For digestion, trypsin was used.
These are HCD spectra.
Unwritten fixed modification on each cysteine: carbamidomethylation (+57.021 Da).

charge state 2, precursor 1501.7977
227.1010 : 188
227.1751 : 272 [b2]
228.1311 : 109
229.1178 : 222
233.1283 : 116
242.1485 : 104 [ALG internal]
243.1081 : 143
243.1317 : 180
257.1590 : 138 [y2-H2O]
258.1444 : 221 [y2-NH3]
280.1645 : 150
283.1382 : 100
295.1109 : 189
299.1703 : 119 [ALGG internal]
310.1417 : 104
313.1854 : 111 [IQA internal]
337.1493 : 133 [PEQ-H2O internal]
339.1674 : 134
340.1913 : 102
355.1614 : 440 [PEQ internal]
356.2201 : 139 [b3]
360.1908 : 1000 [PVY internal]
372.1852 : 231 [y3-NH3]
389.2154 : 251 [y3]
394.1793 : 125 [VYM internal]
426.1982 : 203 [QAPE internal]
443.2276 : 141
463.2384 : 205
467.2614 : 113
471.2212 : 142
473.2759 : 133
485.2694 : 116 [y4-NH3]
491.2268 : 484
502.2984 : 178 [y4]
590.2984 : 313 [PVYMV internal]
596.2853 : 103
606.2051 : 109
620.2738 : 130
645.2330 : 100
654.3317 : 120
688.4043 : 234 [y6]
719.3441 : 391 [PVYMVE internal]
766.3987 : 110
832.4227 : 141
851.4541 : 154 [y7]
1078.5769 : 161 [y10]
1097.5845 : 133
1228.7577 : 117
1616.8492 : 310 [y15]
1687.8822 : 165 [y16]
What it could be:
  LLEPVYMVEIQAPEQALGGIYSVLNQK, probability 0.90
Calculated monoisotopic mass: 3001.5834 Da; Precursor error: -0.9 ppm; Matched intensity: 58%; Backbone bonds with an ion: 9 of 26; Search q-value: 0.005; Observed mass: 3001.581 Da